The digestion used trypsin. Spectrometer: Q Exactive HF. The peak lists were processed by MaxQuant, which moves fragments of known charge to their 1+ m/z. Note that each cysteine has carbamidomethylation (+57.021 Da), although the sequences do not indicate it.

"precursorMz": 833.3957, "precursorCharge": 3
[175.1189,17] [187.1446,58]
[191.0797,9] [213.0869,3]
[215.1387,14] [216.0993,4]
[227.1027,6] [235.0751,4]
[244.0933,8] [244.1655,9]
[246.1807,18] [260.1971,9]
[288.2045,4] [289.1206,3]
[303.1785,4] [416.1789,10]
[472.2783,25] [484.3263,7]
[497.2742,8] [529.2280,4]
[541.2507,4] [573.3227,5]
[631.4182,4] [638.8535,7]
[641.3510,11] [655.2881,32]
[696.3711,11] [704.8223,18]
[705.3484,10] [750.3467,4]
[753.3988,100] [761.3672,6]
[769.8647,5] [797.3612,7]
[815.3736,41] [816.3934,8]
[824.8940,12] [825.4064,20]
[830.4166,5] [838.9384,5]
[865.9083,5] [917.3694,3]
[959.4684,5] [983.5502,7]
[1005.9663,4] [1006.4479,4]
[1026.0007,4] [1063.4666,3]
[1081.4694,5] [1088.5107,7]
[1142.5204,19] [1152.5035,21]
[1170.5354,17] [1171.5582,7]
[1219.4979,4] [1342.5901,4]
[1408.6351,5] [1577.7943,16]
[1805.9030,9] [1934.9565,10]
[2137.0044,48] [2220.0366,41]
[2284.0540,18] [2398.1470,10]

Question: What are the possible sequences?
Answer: TLM[+15.9949]SDEEVADDRHPIEATPEVK 0.99

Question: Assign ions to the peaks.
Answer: 246.1807 y2, 472.2783 y4, 573.3227 y5, 983.5502 y9, 638.8535 y11 2+, 696.3711 y12 2+, 1577.7943 y14, 838.9384 y15 2+, 1805.9030 y16, 1934.9565 y17, 2137.0044 y19, 2284.0540 y20, 1142.5204 y20 2+, 215.1387 b2, 830.4166 y15-NH3 2+, 959.4684 y17-NH3 2+, 2220.0366 y20-CH4SO, 187.1446 a2

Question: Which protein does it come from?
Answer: Cytochrome bc1 complex Rieske iron-sulfur subunit (aioB, A0ABY3Z8I0), residues 124 to 145.

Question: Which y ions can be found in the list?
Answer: y2, y4, y5, y9, y11, y12, y14, y15, y16, y17, y19 and y20.